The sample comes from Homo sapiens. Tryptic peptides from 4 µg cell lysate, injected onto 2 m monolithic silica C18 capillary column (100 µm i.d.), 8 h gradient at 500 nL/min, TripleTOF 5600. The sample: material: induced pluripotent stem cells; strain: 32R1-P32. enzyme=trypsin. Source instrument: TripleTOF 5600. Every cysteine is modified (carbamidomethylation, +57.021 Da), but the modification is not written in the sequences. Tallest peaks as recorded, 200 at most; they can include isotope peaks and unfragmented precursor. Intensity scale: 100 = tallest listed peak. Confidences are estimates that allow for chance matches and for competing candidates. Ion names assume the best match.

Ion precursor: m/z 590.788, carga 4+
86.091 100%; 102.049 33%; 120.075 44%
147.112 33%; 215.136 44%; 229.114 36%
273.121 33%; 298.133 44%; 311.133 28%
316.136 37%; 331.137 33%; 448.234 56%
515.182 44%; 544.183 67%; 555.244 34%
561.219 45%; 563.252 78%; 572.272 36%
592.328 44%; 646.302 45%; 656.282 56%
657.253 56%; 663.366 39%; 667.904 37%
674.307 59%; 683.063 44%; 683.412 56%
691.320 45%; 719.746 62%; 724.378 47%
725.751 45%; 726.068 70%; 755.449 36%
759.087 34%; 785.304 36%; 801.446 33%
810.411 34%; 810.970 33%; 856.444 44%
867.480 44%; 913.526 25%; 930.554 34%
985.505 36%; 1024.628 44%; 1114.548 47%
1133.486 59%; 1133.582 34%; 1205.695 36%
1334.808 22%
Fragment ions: y1 +K = 147.112; y8 = 985.505; y9 +E = 1114.548; b3 +RYQ = 448.234; b5 +DQ = 691.320
Best match: RYQDQLEAEIEETYANFIK (probable, 90%)
Share of listed intensity explained: 10%
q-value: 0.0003
From protein: Atlastin-2 (ATL2, Q8NHH9)
Position in protein: 443-461
Organism: Homo sapiens
Order taken from the database: R1-Q3, D4-Q5, L6-I10, E12-I18